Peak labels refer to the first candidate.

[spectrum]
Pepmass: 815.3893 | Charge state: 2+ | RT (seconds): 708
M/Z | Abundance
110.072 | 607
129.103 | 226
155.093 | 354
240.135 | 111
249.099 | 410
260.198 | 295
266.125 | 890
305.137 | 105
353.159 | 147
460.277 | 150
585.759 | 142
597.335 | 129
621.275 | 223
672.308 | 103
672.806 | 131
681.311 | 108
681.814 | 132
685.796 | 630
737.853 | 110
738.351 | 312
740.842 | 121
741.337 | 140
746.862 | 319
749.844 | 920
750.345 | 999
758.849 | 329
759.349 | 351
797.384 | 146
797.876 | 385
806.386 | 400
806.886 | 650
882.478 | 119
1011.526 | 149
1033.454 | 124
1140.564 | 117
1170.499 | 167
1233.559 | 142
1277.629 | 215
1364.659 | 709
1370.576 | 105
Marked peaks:
  260.198 y2 +KL
  460.277 y4 +AE
  597.335 y5 +H
  882.478 y7 +RE
  1011.526 y8 +E
  1140.564 y9 +E
  1277.629 y10 +H
  1364.659 y11 +S
  746.862 y12^2+ +Q
  266.125 b2 +HQ
  353.159 b3 +S
  1033.454 b8
  1170.499 b9 +H
  585.759 b9^2+
  621.275 b10^2+ +A
  1370.576 b11 +E
  685.796 b11^2+
  749.844 b12^2+ +K
  737.853 y12-H2O^2+
  738.351 y12-NH3^2+
  249.099 b2-NH3
  740.842 b12-H2O^2+
  741.337 b12-NH3^2+
  806.386 prec-H2O^2+
  806.886 prec-NH3^2+
  110.072 immonium H
  750.345 b12^2+ iso1
Rank 1: HQSHEEREHAEKL [99%]
Modified residues: none
Molecular formula: C67H104N24O24
Bonds covered: 11 of 12
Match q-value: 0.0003
Taxon: Homo sapiens

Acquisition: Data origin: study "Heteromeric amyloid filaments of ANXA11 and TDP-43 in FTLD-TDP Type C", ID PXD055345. The sample comes from Homo sapiens. Sample details: material: prefrontal cortex, sarkosyl-insoluble filament extract; clinical group: FTLD-TDP type C; extract: sarkosyl-insoluble, chymotrypsin digest; fraction: 1. Digest: chymotrypsin. Spectra were recorded on Q Exactive Plus using HCD fragmentation.